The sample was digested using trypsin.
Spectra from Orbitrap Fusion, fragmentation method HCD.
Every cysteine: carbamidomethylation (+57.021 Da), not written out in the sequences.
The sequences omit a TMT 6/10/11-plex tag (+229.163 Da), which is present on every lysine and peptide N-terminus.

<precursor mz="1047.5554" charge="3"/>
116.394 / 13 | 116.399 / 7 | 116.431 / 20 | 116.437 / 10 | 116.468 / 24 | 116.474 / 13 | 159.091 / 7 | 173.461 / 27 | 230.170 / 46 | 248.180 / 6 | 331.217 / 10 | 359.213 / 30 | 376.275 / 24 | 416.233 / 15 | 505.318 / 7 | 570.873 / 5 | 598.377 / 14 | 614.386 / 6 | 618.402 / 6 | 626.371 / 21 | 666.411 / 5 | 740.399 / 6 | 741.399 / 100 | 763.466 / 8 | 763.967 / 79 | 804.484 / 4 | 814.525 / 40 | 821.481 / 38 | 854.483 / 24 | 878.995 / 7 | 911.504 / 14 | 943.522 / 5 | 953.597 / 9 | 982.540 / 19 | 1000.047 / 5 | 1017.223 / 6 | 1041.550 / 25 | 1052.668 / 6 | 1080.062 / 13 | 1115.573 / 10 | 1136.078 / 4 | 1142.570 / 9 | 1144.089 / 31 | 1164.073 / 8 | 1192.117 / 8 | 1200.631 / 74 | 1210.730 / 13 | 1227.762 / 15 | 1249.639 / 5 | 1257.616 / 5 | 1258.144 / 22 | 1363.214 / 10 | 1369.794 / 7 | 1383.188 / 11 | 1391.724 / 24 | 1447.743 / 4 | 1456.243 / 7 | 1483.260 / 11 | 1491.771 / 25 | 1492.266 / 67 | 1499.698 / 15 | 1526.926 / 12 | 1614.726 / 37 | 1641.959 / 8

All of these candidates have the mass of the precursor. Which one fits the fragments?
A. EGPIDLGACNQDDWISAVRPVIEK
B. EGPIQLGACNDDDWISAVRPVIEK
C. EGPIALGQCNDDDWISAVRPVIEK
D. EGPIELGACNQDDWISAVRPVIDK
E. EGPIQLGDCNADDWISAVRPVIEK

A, which is EGPIDLGACNQDDWISAVRPVIEK.

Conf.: 99%
Peak assignments:
  741.399 b5
  763.967 y11++
  1200.631 y19++
  230.170 tag ion
  814.525 y5
  821.481 y12++
  1614.726 b13
  1144.089 y18++
  359.213 b1
  1041.550 precursor-H2O+++
  1391.724 y23++
  854.483 b6
  376.275 y1
  1258.144 y20++
  626.371 b4
  982.540 b8
  1227.762 y9
  416.233 b2
  1499.698 b12
  911.504 b7
  598.377 a4
  1210.730 y9-NH3
  1080.062 y16++
  1526.926 y11
  1383.188 b23++
  1363.214 y22++
  331.217 a1
  1115.573 y17++
  1142.570 b9
  953.597 y6-NH3
  1164.073 b19++
  1641.959 y12
  1192.117 y19-NH3++
  159.091 imm(W)
  878.995 y13++
  505.318 y2
  1052.668 y7-NH3
  618.402 y3
  614.386 y9++
  1249.639 y20-NH3++
  570.873 y8++
  1000.047 y15++